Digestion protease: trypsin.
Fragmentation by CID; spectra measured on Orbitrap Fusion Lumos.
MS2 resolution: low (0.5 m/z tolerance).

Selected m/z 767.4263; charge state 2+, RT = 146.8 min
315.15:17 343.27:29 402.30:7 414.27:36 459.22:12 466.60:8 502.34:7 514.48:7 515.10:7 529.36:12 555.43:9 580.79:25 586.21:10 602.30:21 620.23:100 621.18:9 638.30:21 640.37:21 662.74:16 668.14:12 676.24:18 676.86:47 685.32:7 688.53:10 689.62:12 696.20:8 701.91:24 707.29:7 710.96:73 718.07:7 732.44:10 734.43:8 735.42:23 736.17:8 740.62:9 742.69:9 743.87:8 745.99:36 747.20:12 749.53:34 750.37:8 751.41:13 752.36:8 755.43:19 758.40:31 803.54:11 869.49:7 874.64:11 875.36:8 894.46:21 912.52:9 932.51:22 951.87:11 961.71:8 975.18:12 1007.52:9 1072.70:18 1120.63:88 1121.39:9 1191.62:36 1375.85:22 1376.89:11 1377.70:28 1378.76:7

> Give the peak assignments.
- y6, 602.30
- y8, 894.46
- y10, 1120.63
- y11, 1191.62
- b1, 343.27
- b2, 414.27
- b4, 640.37
- b5, 803.54
- b6, 932.51
- b11^2, 701.91
- a1, 315.15
- precursor-18^2, 758.40

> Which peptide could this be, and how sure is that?
[TMT6plex]-LAPEYEAAATRL 99%

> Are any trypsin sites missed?
Cleavage did not occur after R11; the total is 1.